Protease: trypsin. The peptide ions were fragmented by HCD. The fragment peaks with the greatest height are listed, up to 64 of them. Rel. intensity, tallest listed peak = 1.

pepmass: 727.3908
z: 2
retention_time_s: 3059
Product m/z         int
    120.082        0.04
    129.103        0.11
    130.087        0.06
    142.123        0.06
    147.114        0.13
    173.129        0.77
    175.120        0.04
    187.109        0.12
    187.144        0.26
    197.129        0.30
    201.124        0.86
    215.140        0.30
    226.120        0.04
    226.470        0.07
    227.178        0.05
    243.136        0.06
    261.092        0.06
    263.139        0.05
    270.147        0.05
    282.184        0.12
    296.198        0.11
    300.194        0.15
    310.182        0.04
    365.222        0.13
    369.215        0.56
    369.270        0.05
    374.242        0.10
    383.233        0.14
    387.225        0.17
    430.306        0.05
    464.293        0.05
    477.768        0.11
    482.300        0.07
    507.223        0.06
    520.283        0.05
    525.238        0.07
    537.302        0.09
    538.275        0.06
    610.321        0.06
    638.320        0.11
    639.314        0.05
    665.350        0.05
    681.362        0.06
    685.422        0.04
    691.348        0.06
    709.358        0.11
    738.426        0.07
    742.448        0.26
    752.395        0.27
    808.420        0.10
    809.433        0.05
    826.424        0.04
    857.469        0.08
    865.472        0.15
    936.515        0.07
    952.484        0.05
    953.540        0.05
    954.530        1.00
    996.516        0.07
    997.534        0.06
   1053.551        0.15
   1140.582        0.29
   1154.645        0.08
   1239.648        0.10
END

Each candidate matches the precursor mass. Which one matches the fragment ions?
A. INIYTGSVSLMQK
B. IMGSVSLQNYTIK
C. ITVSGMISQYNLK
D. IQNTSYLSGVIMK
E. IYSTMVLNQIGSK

C, namely ITVSGMISQYNLK.

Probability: 0.99
What each peak is: [(129.103, "y1-H2O"), (130.087, "y1-NH3"), (147.114, "y1"), (187.144, "a2"), (197.129, "b2-H2O"), (215.140, "b2"), (296.198, "b3-H2O"), (374.242, "y3"), (383.233, "b4-H2O"), (520.283, "y4-NH3"), (537.302, "y4"), (665.350, "y5"), (752.395, "y6"), (865.472, "y7"), (996.516, "y8"), (1053.551, "y9"), (1140.582, "y10"), (1239.648, "y11")]